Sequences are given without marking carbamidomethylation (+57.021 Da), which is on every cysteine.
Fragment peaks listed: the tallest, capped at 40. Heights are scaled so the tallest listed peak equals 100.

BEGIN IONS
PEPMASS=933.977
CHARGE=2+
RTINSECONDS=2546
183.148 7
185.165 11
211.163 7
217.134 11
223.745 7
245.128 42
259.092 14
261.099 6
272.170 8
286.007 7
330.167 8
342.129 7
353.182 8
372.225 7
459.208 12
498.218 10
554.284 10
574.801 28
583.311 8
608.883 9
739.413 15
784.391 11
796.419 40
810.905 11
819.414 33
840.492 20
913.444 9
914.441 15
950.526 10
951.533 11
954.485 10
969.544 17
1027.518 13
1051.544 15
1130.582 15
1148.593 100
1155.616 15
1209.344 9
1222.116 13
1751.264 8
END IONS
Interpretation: SLEELFPPGTPPETPAGK
Probability: 90%
Competing matches: -
Molecular formula: C85H131N19O28
Explained intensity: 41%
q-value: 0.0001
Protein: tRNA-splicing endonuclease subunit sen54-like protein (CTHT_0005240, G0RY34)
Position in protein: 208-225
Protein's organism: Chaetomium thermophilum
Observed mass: 1865.939 Da
Peak annotations: 1148.593 = y12, 796.419 = y8, 574.801 = y12^2, 1130.582 = y12-18, 1051.544 = y11, 459.208 = b4, 954.485 = y10, 554.284 = b5-18, 353.182 = internal-PPGT, 330.167 = b3, 372.225 = y4

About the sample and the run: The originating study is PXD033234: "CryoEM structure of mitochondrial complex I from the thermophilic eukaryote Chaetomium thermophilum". The sample was prepared from Thermochaetoides thermophila. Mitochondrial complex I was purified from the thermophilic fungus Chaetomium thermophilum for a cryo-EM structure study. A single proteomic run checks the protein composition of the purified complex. Sample conditions: material: purified mitochondrial complex I. Peptides were generated by digestion with trypsin. Data were collected with HCD fragmentation on Orbitrap Fusion Lumos.